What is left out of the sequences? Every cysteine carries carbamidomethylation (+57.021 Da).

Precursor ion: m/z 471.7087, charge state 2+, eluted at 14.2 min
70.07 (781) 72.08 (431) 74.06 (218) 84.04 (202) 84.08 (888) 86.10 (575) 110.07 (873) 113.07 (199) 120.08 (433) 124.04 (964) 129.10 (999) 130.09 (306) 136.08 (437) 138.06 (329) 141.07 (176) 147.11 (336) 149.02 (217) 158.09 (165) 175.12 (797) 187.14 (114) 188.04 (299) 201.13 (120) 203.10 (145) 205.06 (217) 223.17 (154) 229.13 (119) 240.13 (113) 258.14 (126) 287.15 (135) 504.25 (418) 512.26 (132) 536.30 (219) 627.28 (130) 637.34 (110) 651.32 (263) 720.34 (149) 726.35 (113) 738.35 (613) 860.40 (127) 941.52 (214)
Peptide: GM[Oxidation]SFSNQR
Probability correct: 99%
PTMs: oxidation on M2
Elemental formula: C37H59N13O14S
Mass error: +0.4 ppm
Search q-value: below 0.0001
Residues the ladder does not order: G1-M2, S5-Q7
Matched peaks: imm Q-NH3 at 84.04 | imm F at 120.08 | b2-CH4SO at 141.07 | y1-NH3 at 158.09 | y1 at 175.12 | b2 at 205.06 | y4 at 504.25 | y5 at 651.32 | y6-H2O at 720.34 | y6 at 738.35

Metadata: Species: Schistosoma mansoni. Cleaved with trypsin.